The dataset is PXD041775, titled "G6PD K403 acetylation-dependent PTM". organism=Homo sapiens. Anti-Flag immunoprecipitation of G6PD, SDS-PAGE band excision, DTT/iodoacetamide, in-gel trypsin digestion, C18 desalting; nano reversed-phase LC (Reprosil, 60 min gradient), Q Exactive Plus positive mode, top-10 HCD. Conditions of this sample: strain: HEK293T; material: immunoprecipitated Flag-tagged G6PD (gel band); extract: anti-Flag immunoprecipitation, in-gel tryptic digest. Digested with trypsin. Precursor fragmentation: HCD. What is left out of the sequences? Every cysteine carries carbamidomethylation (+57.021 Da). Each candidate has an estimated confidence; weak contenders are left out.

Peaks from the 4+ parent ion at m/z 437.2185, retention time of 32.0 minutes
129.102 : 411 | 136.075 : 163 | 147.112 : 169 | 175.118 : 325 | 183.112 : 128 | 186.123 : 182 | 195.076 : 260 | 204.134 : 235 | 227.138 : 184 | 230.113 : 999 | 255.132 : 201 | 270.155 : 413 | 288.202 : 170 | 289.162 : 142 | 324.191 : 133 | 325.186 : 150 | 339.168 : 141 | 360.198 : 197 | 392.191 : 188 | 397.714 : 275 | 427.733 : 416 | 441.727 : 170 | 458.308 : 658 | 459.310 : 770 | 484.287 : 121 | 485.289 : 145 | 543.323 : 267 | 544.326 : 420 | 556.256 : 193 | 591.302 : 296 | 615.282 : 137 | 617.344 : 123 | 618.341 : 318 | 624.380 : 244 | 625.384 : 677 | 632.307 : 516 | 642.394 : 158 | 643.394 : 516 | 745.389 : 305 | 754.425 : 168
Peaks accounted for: {"y1 +R": 175.118, "y2 +N": 289.162, "y3 +A": 360.198, "y6 +GSQ": 632.307, "y7 +L": 745.389, "y8++ +H": 441.727, "y6-NH3": 615.282, "a2": 183.112}
Candidate sequences:
- LN[Ammonia-loss]SHMNALHLGSQANR [20%]
- LNSHMN[Ammonia-loss]ALHLGSQANR [20%]
Measured neutral mass: 1744.845 Da